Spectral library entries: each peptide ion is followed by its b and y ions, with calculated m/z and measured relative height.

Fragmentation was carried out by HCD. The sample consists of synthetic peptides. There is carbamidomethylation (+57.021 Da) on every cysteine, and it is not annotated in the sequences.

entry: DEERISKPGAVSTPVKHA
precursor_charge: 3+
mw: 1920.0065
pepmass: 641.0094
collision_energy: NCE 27
peaks:
- [227.114, 84, "y(2)"]
- [245.077, 6, "b(2)"]
- [355.209, 9, "y(3)"]
- [374.119, 4, "b(3)"]
- [478.246, 4, "b(8)++"]
- [483.772, 4, "y(10)++"]
- [532.298, 31, "y(11)++"]
- [542.275, 7, "b(10)++"]
- [551.330, 19, "y(5)"]
- [591.809, 23, "b(11)++"]
- [652.378, 7, "y(6)"]
- [685.849, 13, "b(13)++"]
- [730.337, 8, "b(6)"]
- [739.410, 18, "y(7)"]
- [783.910, 13, "b(15)++"]
- [838.478, 7, "y(8)"]
- [847.957, 100, "b(16)++"]
- [858.432, 31, "b(7)"]

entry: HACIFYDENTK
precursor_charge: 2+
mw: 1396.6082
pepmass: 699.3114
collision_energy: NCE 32
peaks:
- [147.113, 16, "y(1)"]
- [209.103, 100, "b(2)"]
- [248.160, 22, "y(2)"]
- [362.203, 17, "y(3)"]
- [369.134, 21, "b(3)"]
- [482.218, 23, "b(4)"]
- [491.246, 21, "y(4)"]
- [606.273, 15, "y(5)"]
- [626.259, 2, "b(10)++"]
- [629.286, 22, "b(5)"]
- [769.336, 18, "y(6)"]
- [792.350, 10, "b(6)"]
- [907.377, 20, "b(7)"]
- [916.405, 29, "y(7)"]
- [1029.489, 18, "y(8)"]
- [1036.419, 11, "b(8)"]
- [1150.462, 9, "b(9)"]
- [1189.519, 49, "y(9)"]
- [1251.510, 2, "b(10)"]
- [1260.557, 28, "y(10)"]

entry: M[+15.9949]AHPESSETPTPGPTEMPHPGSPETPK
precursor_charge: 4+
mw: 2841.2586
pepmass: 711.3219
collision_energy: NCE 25
peaks:
- [244.166, 2, "y(2)"]
- [493.698, 12, "b(9)++"]
- [502.242, 8, "y(14)+++"]
- [553.600, 82, "y(16)+++"]
- [592.748, 13, "b(11)++"]
- [619.633, 19, "y(18)+++"]
- [653.316, 3, "y(19)+++"]
- [752.859, 13, "y(14)++"]
- [781.369, 15, "y(15)++"]
- [812.415, 8, "y(8)"]
- [829.896, 100, "y(16)++"]
- [880.420, 9, "y(17)++"]
- [885.341, 9, "b(8)"]
- [928.946, 18, "y(18)++"]
- [986.388, 33, "b(9)"]
- [1046.526, 3, "y(10)"]
- [1184.489, 14, "b(11)"]

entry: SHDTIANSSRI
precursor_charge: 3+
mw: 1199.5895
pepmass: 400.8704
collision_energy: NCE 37
peaks:
- [132.102, 2, "y(1)"]
- [225.098, 100, "b(2)"]
- [288.203, 7, "y(2)"]
- [340.125, 62, "b(3)"]
- [375.235, 20, "y(3)"]
- [441.173, 59, "b(4)"]
- [462.267, 38, "y(4)"]
- [554.257, 8, "b(5)"]
- [576.310, 39, "y(5)"]
- [625.294, 2, "b(6)"]
- [647.347, 12, "y(6)"]

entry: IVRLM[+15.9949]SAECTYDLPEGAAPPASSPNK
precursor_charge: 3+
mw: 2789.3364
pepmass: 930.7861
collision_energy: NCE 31
peaks:
- [147.113, 2, "y(1)"]
- [213.160, 1, "b(2)"]
- [261.156, 1, "y(2)"]
- [358.208, 11, "y(3)"]
- [369.261, 4, "b(3)"]
- [394.228, 2, "b(7)++"]
- [399.211, 16, "y(8)++"]
- [445.241, 7, "y(4)"]
- [458.750, 4, "b(8)++"]
- [482.345, 2, "b(4)"]
- [532.273, 4, "y(5)"]
- [538.765, 3, "b(9)++"]
- [589.289, 4, "b(10)++"]
- [603.310, 4, "y(6)"]
- [611.807, 30, "y(13)++"]
- [629.380, 7, "b(5)"]
- [668.349, 3, "y(14)++"]
- [700.362, 11, "y(7)"]
- [716.412, 3, "b(6)"]
- [728.334, 13, "b(12)++"]
- [787.449, 7, "b(7)"]
- [797.415, 100, "y(8)"]
- [868.452, 23, "y(9)"]
- [916.492, 19, "b(8)"]
- [926.434, 1, "b(16)++"]
- [939.489, 6, "y(10)"]
- [996.511, 23, "y(11)"]
- [1076.523, 8, "b(9)"]
- [1125.553, 9, "y(12)"]
- [1177.570, 7, "b(10)"]
- [1222.606, 54, "y(13)"]
- [1335.690, 2, "y(14)"]
- [1340.634, 2, "b(11)"]
- [1450.717, 2, "y(15)"]
- [1455.661, 28, "b(12)"]
- [1568.745, 17, "b(13)"]

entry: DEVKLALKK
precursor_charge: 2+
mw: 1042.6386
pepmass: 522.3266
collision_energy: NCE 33
peaks:
- [147.113, 79, "y(1)"]
- [245.077, 100, "b(2)"]
- [275.208, 24, "y(2)"]
- [344.145, 18, "b(3)"]
- [350.758, 8, "y(6)++"]
- [388.292, 10, "y(3)"]
- [400.292, 52, "y(7)++"]
- [449.274, 1, "b(8)++"]
- [459.329, 23, "y(4)"]
- [464.813, 18, "y(8)++"]
- [472.240, 6, "b(4)"]
- [572.413, 44, "y(5)"]
- [585.324, 19, "b(5)"]
- [656.361, 27, "b(6)"]
- [700.508, 44, "y(6)"]
- [769.445, 19, "b(7)"]
- [799.576, 21, "y(7)"]
- [897.540, 9, "b(8)"]

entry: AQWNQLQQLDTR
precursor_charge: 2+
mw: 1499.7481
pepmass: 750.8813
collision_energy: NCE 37
peaks:
- [175.119, 11, "y(1)"]
- [200.103, 36, "b(2)"]
- [276.167, 100, "y(2)"]
- [386.182, 4, "b(3)"]
- [391.194, 11, "y(3)"]
- [500.225, 3, "b(4)"]
- [504.278, 8, "y(4)"]
- [628.284, 2, "b(5)"]
- [632.336, 15, "y(5)"]
- [741.368, 1, "b(6)"]
- [760.395, 24, "y(6)"]
- [873.479, 24, "y(7)"]
- [1001.537, 13, "y(8)"]
- [1115.580, 21, "y(9)"]
- [1301.660, 14, "y(10)"]

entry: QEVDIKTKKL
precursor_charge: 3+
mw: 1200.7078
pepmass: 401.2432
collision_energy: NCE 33
peaks:
- [132.102, 26, "y(1)"]
- [245.173, 4, "y(4)++"]
- [258.108, 7, "b(2)"]
- [260.197, 79, "y(2)"]
- [309.221, 35, "y(5)++"]
- [365.763, 74, "y(6)++"]
- [388.292, 17, "y(3)"]
- [423.276, 44, "y(7)++"]
- [471.766, 5, "b(8)++"]
- [472.811, 24, "y(8)++"]
- [489.340, 72, "y(4)"]
- [535.814, 11, "b(9)++"]
- [537.332, 5, "y(9)++"]
- [617.434, 100, "y(5)"]
- [730.519, 10, "y(6)"]
- [845.545, 18, "y(7)"]

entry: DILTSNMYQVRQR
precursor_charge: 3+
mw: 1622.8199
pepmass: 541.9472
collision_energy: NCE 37
peaks:
- [175.119, 34, "y(1)"]
- [229.118, 34, "b(2)"]
- [303.178, 8, "y(2)"]
- [459.279, 4, "y(3)"]
- [490.758, 6, "y(7)++"]
- [547.780, 8, "y(8)++"]
- [591.296, 37, "y(9)++"]
- [641.820, 67, "y(10)++"]
- [698.362, 100, "y(11)++"]

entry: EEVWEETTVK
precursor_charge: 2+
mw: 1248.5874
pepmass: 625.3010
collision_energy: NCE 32
peaks:
- [147.113, 21, "y(1)"]
- [246.181, 15, "y(2)"]
- [259.092, 94, "b(2)"]
- [347.229, 18, "y(3)"]
- [358.161, 12, "b(3)"]
- [446.724, 12, "y(7)++"]
- [448.277, 25, "y(4)"]
- [496.258, 3, "y(8)++"]
- [544.240, 5, "b(4)"]
- [577.319, 43, "y(5)"]
- [673.283, 1, "b(5)"]
- [706.362, 91, "y(6)"]
- [892.441, 100, "y(7)"]
- [991.509, 28, "y(8)"]
- [1120.552, 1, "y(9)"]

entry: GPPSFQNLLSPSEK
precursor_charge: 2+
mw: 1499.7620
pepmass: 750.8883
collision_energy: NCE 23
peaks:
- [147.113, 25, "y(1)"]
- [155.081, 60, "b(2)"]
- [252.134, 16, "b(3)"]
- [339.166, 20, "b(4)"]
- [460.240, 97, "y(4)"]
- [486.235, 25, "b(5)"]
- [547.272, 88, "y(5)"]
- [614.293, 12, "b(6)"]
- [660.356, 32, "y(6)"]
- [673.851, 51, "y(12)++"]
- [722.378, 51, "y(13)++"]
- [773.440, 14, "y(7)"]
- [841.420, 18, "b(8)"]
- [887.483, 36, "y(8)"]
- [954.504, 49, "b(9)"]
- [1015.542, 30, "y(9)"]
- [1041.536, 42, "b(10)"]
- [1162.610, 24, "y(10)"]
- [1249.642, 20, "y(11)"]
- [1346.695, 100, "y(12)"]

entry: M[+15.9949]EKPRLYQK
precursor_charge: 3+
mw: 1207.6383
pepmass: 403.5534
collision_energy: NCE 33
peaks:
- [147.113, 61, "y(1)"]
- [219.621, 2, "y(3)++"]
- [275.171, 7, "y(2)"]
- [277.085, 4, "b(2)"]
- [329.671, 8, "b(5)++"]
- [354.214, 6, "y(5)++"]
- [402.740, 100, "y(6)++"]
- [438.235, 6, "y(3)"]
- [466.787, 29, "y(7)++"]
- [467.744, 8, "b(7)++"]
- [531.309, 18, "y(8)++"]
- [551.319, 4, "y(4)"]
- [707.420, 3, "y(5)"]
- [771.418, 3, "b(6)"]
- [804.473, 26, "y(6)"]
- [934.482, 2, "b(7)"]

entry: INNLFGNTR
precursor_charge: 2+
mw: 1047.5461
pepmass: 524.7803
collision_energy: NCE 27
peaks:
- [175.119, 3, "y(1)"]
- [228.134, 32, "b(2)"]
- [276.167, 2, "y(2)"]
- [342.177, 37, "b(3)"]
- [390.210, 3, "y(3)"]
- [411.217, 3, "y(7)++"]
- [447.231, 46, "y(4)"]
- [455.261, 8, "b(4)"]
- [468.238, 3, "y(8)++"]
- [594.299, 100, "y(5)"]
- [602.330, 2, "b(5)"]
- [659.351, 1, "b(6)"]
- [707.383, 25, "y(6)"]
- [821.426, 55, "y(7)"]
- [935.469, 21, "y(8)"]

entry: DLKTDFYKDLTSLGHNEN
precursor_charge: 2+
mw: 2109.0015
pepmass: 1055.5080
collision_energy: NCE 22
peaks:
- [376.146, 7, "y(3)"]
- [458.261, 7, "b(4)"]
- [513.205, 11, "y(4)"]
- [570.227, 45, "y(5)"]
- [573.288, 19, "b(5)"]
- [683.311, 13, "y(6)"]
- [720.356, 11, "b(6)"]
- [770.343, 25, "y(7)"]
- [867.938, 29, "b(15)++"]
- [871.390, 12, "y(8)"]
- [877.405, 12, "y(15)++"]
- [883.420, 10, "b(7)"]
- [924.960, 29, "b(16)++"]
- [941.453, 23, "y(16)++"]
- [984.474, 19, "y(9)"]
- [989.481, 100, "b(17)++"]
- [997.995, 55, "y(17)++"]
- [1011.515, 19, "b(8)"]
- [1099.501, 20, "y(10)"]
- [1126.542, 15, "b(9)"]
- [1227.596, 8, "y(11)"]
- [1239.626, 13, "b(10)"]
- [1340.673, 12, "b(11)"]
- [1390.660, 7, "y(12)"]
- [1427.705, 7, "b(12)"]
- [1537.728, 12, "y(13)"]
- [1540.789, 16, "b(13)"]